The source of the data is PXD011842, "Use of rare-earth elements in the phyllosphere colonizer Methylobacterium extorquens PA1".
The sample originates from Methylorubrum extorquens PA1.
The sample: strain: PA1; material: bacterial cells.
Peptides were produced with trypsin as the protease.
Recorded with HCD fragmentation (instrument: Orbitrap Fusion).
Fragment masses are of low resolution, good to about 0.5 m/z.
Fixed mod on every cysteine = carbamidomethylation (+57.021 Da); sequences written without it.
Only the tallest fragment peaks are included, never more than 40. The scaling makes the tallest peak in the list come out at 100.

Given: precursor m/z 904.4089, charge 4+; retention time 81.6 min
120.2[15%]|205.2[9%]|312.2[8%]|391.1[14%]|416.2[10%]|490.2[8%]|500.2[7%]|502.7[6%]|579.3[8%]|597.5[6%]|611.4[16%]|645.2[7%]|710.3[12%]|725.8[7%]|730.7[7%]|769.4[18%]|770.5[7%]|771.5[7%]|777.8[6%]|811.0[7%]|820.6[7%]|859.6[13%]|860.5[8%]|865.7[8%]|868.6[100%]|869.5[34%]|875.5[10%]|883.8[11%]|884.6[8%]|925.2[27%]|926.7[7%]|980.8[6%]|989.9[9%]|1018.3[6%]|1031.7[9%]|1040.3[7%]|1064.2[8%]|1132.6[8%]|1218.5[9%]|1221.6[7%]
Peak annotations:
312.2 → y2
710.3 → y7
1218.5 → y11
868.6 → y16²⁺
925.2 → y17²⁺
989.9 → y18²⁺
1040.3 → y19²⁺
205.2 → b2
391.1 → b4
1221.6 → b11
611.4 → b11²⁺
883.8 → b16²⁺
859.6 → y16-H2O²⁺
579.3 → y5-NH3 or y16³⁺
120.2 → F immonium
Shortlist:
  FGADPYHTGFQLDSTELPTN(deam)GFTDYEGGNLGHR | 0.85
Chemical formula: C160H224N42O55
Precursor error: +1.2 ppm
Bond coverage: 10 of 32
Source protein: Glutamine synthetase (glnA, A0A1S1P5A7)
Location: 142-174
Species: Methylorubrum extorquens
Measured neutral mass: 3613.606 Da